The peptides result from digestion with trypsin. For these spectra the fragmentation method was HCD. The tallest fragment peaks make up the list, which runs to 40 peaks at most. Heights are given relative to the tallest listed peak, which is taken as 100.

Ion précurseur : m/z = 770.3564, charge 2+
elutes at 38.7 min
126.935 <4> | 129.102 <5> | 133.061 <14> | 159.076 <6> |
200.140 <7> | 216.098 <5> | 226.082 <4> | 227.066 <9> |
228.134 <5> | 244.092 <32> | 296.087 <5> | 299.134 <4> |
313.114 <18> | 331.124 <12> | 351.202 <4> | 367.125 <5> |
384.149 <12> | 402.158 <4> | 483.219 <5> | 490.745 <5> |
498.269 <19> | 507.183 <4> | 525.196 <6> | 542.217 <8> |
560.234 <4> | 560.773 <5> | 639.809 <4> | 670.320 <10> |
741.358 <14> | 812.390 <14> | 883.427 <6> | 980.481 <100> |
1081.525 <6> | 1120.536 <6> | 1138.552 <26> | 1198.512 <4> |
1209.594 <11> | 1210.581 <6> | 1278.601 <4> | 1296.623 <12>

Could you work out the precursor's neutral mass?
1538.698 Da, from (m/z − 1.00728) × 2.

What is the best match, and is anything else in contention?
DQSAGTPAAAGDFGFK, probability 0.99

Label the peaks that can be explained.
y10 980.481; b2 244.092; y12 1138.552; y4 498.269; b3-H2O 313.114; y8 812.390; y7 741.358; b3 331.124; y14 1296.623; b4-H2O 384.149; y13 1209.594; y6 670.320; b2-NH3 227.066; b6-H2O 542.217; y11 1081.525; y12-H2O 1120.536; y9 883.427; int SA 159.076; a2 216.098; int PAAAGD 483.219; y12-H2O^2 560.773; y1-H2O 129.102; y10^2 490.745; b6 560.234; y3 351.202; y14-H2O^2 639.809; y14-H2O 1278.601; b4 402.158; b2-H2O 226.082

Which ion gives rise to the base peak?
m/z 980.481 is due to y10, that is, the last 10 residues (PAAAGDFGFK), charge 1+.

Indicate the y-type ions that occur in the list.
y3, y4, y6, y7, y8, y9, y10, y11, y12, y13 and y14.